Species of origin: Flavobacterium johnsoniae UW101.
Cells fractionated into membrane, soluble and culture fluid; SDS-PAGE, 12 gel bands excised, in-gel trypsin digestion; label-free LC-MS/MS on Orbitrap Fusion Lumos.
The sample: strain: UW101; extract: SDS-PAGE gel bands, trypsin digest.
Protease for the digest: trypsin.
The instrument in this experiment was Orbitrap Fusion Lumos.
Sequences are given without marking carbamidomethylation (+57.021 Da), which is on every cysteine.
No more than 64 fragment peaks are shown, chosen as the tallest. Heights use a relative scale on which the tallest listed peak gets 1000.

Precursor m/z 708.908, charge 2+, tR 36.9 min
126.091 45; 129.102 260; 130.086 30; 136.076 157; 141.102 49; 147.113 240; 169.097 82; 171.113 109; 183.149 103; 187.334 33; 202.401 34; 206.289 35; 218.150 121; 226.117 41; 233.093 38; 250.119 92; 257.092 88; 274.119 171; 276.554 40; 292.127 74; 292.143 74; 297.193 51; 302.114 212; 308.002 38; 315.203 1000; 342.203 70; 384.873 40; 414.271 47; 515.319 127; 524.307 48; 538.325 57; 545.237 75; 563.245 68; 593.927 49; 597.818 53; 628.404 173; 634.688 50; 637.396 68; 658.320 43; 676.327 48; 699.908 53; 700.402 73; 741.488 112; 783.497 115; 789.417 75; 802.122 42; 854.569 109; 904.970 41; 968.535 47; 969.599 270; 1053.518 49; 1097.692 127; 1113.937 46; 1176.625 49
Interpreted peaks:
y3: 315.203
y9: 969.599
y1-H2O: 129.102
y1: 147.113
b2-H2O: 302.114
y6: 628.404
immonium Y: 136.076
y10: 1097.692
y5: 515.319
y2: 218.150
y7: 741.488
y8: 854.569
internal PA: 169.097
b6: 789.417
b4-H2O: 545.237
a2: 292.127
p-NH3^2: 700.402
internal DLI: 342.203
b4: 563.245
p-H2O^2: 699.908
y3-H2O: 297.193
internal PA-CO: 141.102
b5: 676.327
y4: 414.271
b5-H2O: 658.320
y1-NH3: 130.086
Candidate peptides:
1. (+42.01)-NYKDLIITVPAK (fairly high, 90%)
Elemental formula: C66H109N15O19
Monoisotopic mass: 1415.8024 Da
Share of listed intensity explained: 69%
Protein match: Uncharacterized protein (Fjoh_3953, A5FCV8)
Location: 180-191
Species: Flavobacterium johnsoniae
Precursor neutral mass: 1415.801 Da
Order not fixed by the main ion series: N1-Y2